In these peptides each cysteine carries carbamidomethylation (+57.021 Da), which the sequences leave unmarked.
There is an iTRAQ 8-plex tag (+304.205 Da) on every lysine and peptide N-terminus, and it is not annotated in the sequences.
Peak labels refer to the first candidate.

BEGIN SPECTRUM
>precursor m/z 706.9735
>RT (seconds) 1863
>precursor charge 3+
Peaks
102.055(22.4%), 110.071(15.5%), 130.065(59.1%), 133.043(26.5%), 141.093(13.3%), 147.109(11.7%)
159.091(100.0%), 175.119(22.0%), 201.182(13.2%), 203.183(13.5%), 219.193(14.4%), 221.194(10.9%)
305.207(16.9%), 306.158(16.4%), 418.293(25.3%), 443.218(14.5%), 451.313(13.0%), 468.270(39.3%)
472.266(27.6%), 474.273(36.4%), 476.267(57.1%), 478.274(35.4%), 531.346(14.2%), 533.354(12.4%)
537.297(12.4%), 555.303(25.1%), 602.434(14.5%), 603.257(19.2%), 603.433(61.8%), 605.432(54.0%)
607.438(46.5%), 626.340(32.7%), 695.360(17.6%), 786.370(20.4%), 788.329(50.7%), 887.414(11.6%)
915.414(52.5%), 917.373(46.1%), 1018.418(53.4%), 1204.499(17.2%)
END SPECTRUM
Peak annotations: 175.119 [y1], 306.158 [y2], 443.218 [y3], 603.257 [y4], 788.329 [y6], 917.373 [y7], 1018.418 [y8], 1204.499 [y9], 468.270 [b1], 555.303 [b2], 626.340 [b3], 786.370 [b4], 915.414 [b5], 537.297 [b2-H2O], 102.055 [E immonium], 110.071 [H immonium], 133.043 [C(cam) immonium], 159.091 [W immonium]
First choice: YSACEWTEGQCHMR
Reliability: confident
Error: -1.8 ppm
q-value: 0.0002
Protein match: Alpha glucosidase (C7M84_014136, A0A423SUA5)
Residues: 13-26
Observed mass: 2117.899 Da
Order not fixed by the main ion series: G9-Q10

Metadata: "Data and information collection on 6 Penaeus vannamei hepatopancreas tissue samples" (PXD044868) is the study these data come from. Sample species: Penaeus vannamei. Sample conditions: material: hepatopancreas; treatment: white spot syndrome virus infection; time: 12 h post infection. The sample was digested using trypsin. Acquisition instrument: Q Exactive HF.